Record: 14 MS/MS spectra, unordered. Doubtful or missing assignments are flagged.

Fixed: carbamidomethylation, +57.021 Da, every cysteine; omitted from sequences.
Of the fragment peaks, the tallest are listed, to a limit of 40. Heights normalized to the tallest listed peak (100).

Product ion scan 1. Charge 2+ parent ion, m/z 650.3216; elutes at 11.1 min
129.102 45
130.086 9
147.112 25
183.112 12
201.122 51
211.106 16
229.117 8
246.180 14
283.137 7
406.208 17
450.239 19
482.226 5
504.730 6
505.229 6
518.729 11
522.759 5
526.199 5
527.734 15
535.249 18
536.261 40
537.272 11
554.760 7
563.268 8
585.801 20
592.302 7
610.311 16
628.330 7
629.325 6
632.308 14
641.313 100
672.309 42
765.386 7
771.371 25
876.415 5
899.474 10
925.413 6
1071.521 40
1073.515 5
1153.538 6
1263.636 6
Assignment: EVGDKVHECVK
Assignment confidence: 99%
Marked peaks: y1-18 129.102, y1-17 130.086, y1 147.112, a2 201.122, b2-18 211.106, b2 229.117, y2 246.180, y3 406.208, y7^2+ 450.239, b9-18^2+ 518.729, b9^2+ 527.734, y4 535.249, y9^2+ 536.261, y10^2+ 585.801, b6-18 610.311, b6 628.330, prec-18^2+ 641.313, y5 672.309, b7 765.386, y6 771.371, b8-18 876.415, y7 899.474, y9 1071.521, b10 1153.538

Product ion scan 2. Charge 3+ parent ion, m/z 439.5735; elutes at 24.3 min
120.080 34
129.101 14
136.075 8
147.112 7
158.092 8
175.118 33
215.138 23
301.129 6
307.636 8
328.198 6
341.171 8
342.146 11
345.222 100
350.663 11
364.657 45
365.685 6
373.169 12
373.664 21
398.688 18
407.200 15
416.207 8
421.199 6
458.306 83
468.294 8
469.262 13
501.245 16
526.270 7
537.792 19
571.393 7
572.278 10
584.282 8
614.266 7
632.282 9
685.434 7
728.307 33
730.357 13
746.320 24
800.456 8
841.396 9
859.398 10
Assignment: EIHHDNIIGLR
Assignment confidence: 99%
Marked peaks: y1-17 158.092, y1 175.118, a2 215.138, b5-18^2+ 307.636, y3-17 328.198, y3 345.222, b6-18^2+ 364.657, b6^2+ 373.664, b7-18^2+ 421.199, y4 458.306, y8^2+ 469.262, y9^2+ 537.792, y5 571.393, b5-18 614.266, b5 632.282, y6 685.434, b6-18 728.307, b6 746.320, y7 800.456, b7-18 841.396, b7 859.398

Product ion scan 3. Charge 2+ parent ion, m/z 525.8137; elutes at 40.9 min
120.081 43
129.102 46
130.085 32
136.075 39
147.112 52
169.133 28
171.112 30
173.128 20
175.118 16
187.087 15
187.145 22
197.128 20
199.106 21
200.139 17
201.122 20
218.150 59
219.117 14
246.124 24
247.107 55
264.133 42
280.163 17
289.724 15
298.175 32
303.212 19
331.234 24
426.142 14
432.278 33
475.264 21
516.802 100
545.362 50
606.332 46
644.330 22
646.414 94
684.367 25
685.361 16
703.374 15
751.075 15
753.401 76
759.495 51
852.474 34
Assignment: QYLTLTIAK
Assignment confidence: 99%
Marked peaks: y1-18 129.102, y1-17 130.085, imm. Y 136.075, y1 147.112, y2-18 200.139, y2-17 201.122, y2 218.150, a2 264.133, y3 331.234, y4 432.278, prec-18^2+ 516.802, y5 545.362, y6 646.414, b6-17 703.374, y7 759.495

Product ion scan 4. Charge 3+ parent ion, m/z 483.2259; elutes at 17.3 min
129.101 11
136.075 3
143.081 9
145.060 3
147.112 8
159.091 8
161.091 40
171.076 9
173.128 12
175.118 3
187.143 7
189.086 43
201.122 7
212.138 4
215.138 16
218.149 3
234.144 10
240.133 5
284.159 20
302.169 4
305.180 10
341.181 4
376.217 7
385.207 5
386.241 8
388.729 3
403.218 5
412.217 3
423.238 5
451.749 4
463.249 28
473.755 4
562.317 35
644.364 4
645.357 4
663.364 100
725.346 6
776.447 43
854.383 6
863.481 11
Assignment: KSEEGESWEPAAK
Assignment confidence: 90%
Marked peaks: y1-18 129.101, y1 147.112, imm. W 159.091, y2-17 201.122, y2 218.149, y4 386.241

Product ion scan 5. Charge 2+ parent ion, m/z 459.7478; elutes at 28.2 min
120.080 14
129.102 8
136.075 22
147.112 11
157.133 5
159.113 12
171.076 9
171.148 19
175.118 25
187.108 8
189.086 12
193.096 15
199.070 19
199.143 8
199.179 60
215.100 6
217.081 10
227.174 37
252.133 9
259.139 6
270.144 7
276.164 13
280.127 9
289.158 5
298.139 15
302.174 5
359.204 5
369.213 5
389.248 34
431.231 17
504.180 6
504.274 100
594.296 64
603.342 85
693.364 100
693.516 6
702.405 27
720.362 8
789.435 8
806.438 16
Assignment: ESVVDLTR
Assignment confidence: 99%
Marked peaks: SV-28 internal 159.113, VV-28 internal 171.148, y1 175.118, SV internal 187.108, a2 189.086, b2-18 199.070, VV internal 199.143, VD internal 215.100, b2 217.081, y2-17 259.139, y2 276.164, b3-18 298.139, y5^2+ 302.174, y3 389.248, y4 504.274, y5 603.342, y6 702.405, y7 789.435

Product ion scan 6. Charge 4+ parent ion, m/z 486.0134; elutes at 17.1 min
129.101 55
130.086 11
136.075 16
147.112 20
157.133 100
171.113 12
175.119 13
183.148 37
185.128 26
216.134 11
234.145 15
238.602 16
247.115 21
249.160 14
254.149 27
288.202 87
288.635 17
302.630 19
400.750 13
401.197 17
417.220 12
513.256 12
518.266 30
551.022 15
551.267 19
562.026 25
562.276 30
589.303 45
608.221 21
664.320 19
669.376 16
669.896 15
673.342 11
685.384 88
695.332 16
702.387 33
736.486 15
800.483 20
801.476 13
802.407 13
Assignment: HSHNQPSKPQPGSVLLSK
Assignment confidence: 90%
Marked peaks: y1-18 129.101, y1-17 130.086, y1 147.112, y2-18 216.134, y2 234.145, b4^2+ 238.602, b5^2+ 302.630, y8^2+ 400.750, b10-18^2+ 562.276, y8 800.483

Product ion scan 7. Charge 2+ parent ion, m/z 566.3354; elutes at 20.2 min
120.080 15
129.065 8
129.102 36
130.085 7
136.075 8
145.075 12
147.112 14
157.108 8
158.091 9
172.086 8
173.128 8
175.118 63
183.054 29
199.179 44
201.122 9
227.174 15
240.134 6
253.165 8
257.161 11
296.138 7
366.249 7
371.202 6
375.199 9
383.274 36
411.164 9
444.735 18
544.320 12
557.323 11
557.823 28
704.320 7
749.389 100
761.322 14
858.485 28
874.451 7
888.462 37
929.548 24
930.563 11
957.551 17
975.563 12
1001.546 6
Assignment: LIRPYTNVR
Assignment confidence: 95%
Marked peaks: imm. Y 136.075, y1-18 157.108, y1-17 158.091, y1 175.118, a2 199.179, b2 227.174, y2-17 257.161, b3-17 366.249, y3-17 371.202, y6^2+ 375.199, b3 383.274, y7-17^2+ 444.735, prec-18^2+ 557.323, prec-17^2+ 557.823, y6 749.389, b7 858.485, y7-17 888.462, a8 929.548, b8 957.551, y8-17 1001.546

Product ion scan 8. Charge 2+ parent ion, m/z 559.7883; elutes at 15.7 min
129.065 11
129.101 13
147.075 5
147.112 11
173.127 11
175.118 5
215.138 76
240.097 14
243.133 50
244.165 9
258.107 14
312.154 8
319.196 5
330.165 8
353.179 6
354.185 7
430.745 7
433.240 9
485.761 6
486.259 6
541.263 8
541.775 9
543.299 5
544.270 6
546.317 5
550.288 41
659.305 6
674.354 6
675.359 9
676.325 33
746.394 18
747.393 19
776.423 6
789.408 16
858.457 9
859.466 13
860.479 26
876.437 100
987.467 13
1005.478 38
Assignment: IESLDQNTAK
Assignment confidence: 99%
Marked peaks: y1-18 129.101, y1 147.112, a2 215.138, b2 243.133, b3-18 312.154, y3 319.196, b3 330.165, y4 433.240, y5-17 544.270, y6 676.325, y7 789.408, y8 876.437, y9-18 987.467, y9 1005.478

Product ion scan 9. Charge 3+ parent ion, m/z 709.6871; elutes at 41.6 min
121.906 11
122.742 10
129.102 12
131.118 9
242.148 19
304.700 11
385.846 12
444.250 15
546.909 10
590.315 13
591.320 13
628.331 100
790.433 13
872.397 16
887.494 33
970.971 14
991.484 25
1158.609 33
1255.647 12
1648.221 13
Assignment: LQLSDDEAPPSSPSLNLSTR
Assignment confidence: 90%
Marked peaks: b2 242.148, y8^2+ 444.250, y5 590.315, y12^2+ 628.331, y7 790.433, b8 872.397, y8 887.494, y11 1158.609, y12 1255.647

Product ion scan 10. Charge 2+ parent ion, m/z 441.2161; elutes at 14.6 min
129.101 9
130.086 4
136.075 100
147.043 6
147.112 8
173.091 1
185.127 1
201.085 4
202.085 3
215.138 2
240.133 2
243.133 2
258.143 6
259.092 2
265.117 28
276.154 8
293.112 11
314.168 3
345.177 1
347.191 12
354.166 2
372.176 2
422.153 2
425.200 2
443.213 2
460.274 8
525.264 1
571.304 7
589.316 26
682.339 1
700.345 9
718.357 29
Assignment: YEELAEK
Assignment confidence: 99%
Marked peaks: y1-18 129.101, y1-17 130.086, imm. Y 136.075, y1 147.112, AE-28 internal 173.091, LA internal 185.127, AE internal 201.085, EL-28 internal 215.138, EL internal 243.133, y2-18 258.143, EE internal 259.092, a2 265.117, y2 276.154, b2 293.112, ELA internal 314.168, y3 347.191, EEL-18 internal 354.166, EEL internal 372.176, b3 422.153, EELA internal 443.213, y4 460.274, y5-18 571.304, y5 589.316, y6-18 700.345, y6 718.357

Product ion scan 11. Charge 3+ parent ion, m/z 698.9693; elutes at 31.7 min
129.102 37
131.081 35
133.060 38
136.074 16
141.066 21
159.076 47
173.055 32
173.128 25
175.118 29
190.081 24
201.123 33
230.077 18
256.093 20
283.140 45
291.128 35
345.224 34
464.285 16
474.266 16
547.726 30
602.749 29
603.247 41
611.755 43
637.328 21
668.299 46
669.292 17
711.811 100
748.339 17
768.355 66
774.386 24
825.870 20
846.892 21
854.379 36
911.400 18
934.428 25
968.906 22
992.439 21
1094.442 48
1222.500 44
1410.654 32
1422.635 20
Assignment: ASDNGDLSLQCCHYEGLR
Assignment confidence: 99%
Marked peaks: a2 131.081, imm. Y 136.074, b2-18 141.066, b2 159.076, GD internal 173.055, LS-28 internal 173.128, y1 175.118, LS internal 201.123, DN internal 230.077, b3-18 256.093, y3 345.224, y4 474.266, y8^2+ 547.726, y9-18^2+ 602.749, y9-17^2+ 603.247, y9^2+ 611.755, y5 637.328, y10^2+ 668.299, y11^2+ 711.811, y12^2+ 768.355, y6 774.386, y13^2+ 825.870, y14^2+ 854.379, y15^2+ 911.400, y7 934.428, y16^2+ 968.906, y8 1094.442, y9 1222.500, y11 1422.635

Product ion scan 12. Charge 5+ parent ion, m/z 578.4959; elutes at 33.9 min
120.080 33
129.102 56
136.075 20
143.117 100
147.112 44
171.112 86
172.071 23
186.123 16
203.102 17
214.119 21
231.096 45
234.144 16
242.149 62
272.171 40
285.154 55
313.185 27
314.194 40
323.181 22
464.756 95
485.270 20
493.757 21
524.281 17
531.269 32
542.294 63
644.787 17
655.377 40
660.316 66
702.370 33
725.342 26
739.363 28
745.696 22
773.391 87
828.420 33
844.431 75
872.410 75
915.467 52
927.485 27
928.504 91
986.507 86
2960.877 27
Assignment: GKGIEGIENEDNWHGKPVPEGTVNAIK
Assignment confidence: 60%
Marked peaks: y1-18 129.102, y1 147.112, b2 186.123, VNA internal 285.154, y6-18^2+ 314.194, HGK internal 323.181, y9^2+ 464.756, b5 485.270, b6-18 524.281, b6 542.294, b7 655.377, y9 928.504

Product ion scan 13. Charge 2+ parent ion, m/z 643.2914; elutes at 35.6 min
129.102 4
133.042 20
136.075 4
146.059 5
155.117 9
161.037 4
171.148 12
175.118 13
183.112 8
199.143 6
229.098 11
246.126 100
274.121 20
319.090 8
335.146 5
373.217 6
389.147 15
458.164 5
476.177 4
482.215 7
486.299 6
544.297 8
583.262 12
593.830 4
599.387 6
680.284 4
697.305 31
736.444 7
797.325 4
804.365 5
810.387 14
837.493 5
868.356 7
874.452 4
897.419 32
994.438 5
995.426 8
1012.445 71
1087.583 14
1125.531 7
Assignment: CLDSLNTFCR
Assignment confidence: 90%
Marked peaks: a1 133.042, y1 175.118, a2 246.126, b2 274.121, y2 335.146, b3 389.147, b4-18 458.164, b4 476.177, y3 482.215, y4 583.262, y5-17 680.284, y5 697.305, y6 810.387, y7 897.419, y8-18 994.438, y8-17 995.426, y8 1012.445, y9 1125.531

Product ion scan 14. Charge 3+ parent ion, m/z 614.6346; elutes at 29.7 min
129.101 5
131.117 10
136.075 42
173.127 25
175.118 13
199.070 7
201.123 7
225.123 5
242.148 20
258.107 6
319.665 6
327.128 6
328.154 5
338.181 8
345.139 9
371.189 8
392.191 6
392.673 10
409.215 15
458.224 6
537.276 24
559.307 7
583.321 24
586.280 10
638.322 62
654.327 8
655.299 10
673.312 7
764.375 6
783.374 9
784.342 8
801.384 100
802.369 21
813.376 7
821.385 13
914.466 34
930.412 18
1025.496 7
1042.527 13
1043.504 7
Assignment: SLNGYAFDKNHTFTAR
Assignment confidence: 90%
Marked peaks: imm. Y 136.075, a2 173.127, y1 175.118, b2 201.123, y11^2+ 654.327, y13^2+ 764.375, y14^2+ 821.385

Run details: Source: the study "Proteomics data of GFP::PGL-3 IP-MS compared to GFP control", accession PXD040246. The sample was obtained from Caenorhabditis elegans. Recorded for this sample: material: embryos; treatment: heat stress (26 °C); extract: GFP-Trap immunoprecipitation. Digestion of the proteins employed trypsin. Which instrument and fragmentation? Orbitrap Exploris 480 and HCD.